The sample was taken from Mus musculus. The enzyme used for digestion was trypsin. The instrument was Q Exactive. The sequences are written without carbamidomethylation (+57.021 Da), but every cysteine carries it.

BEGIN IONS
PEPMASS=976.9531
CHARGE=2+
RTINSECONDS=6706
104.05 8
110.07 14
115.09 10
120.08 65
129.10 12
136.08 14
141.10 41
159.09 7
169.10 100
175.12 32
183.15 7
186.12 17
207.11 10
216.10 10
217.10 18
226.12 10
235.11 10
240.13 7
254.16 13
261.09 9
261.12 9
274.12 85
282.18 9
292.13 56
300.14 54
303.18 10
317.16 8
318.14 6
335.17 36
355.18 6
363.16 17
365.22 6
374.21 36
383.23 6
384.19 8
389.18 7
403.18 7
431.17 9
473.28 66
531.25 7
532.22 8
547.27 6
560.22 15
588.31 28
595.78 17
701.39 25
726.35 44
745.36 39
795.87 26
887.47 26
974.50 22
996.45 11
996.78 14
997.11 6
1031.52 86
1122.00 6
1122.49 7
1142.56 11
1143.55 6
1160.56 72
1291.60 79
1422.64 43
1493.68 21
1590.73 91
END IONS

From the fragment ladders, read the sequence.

The precursor's neutral mass is 1951.892 Da, given m/z 976.9531 and charge 2+.

From a start of water plus a proton (19.018), the y ions read from the C-terminal end:
y1 175.12: +156.10 = R
y2 303.18: +128.06 = Q
y3 374.21: +71.03 = A
y4 473.28: +99.07 = V
y5 588.31: +115.03 = D
y6 701.39: +113.08 = L/I
y7 887.47: +186.08 = W
y8 974.50: +87.03 = S
y9 1031.52: +57.02 = G
y10 1160.56: +129.04 = E
y11 1291.60: +131.04 = M
y12 1422.64: +131.04 = M
y13 1493.68: +71.04 = A
y14 1590.73: +97.05 = P
What remains between the final y ion and the whole peptide (MH+)? 362.17 = a gap of unknown composition

b series (read from the N-terminus; start 1.007, a proton):
b2 235.11: +234.10 = a gap that fits A + Y, or F + S, or H + P (order open)
b3 292.13: +57.02 = G
b4 363.16: +71.03 = A
b6 531.25: +168.09 = a gap that fits A + P (order open)

That gives <gap 234.10>GAPAMMEGSWLDVAQR; these steps do not settle the rest. L = Leu or Ile.

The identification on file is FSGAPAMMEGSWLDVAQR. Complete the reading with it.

234.10: FS, 234.100 by calculation
The peptide's calculated mass is 1951.892 Da.

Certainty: high, 99%
Fragment matches: 104.05 = M immonium, 120.08 = F immonium, 141.10 = AP-CO internal, 159.09 = W immonium, 169.10 = AP internal, 175.12 = y(1), 207.11 = a(2), 216.10 = SGA internal, 217.10 = b(2)-H2O, 226.12 = GAP internal, 235.11 = b(2), 240.13 = APA internal, 261.09 = ME internal, 274.12 = b(3)-H2O, 292.13 = b(3), 300.14 = PAM internal, 303.18 = y(2), 335.17 = a(4), 363.16 = b(4), 374.21 = y(3), 431.17 = PAMM internal, 473.28 = y(4), 531.25 = b(6), 560.22 = PAMME internal, 588.31 = y(5), 701.39 = y(6), 795.87 = y(14)++, 887.47 = y(7), 974.50 = y(8), 1031.52 = y(9), 1142.56 = y(10)-H2O, 1143.55 = y(10)-NH3, 1160.56 = y(10), 1291.60 = y(11), 1422.64 = y(12), 1493.68 = y(13), 1590.73 = y(14)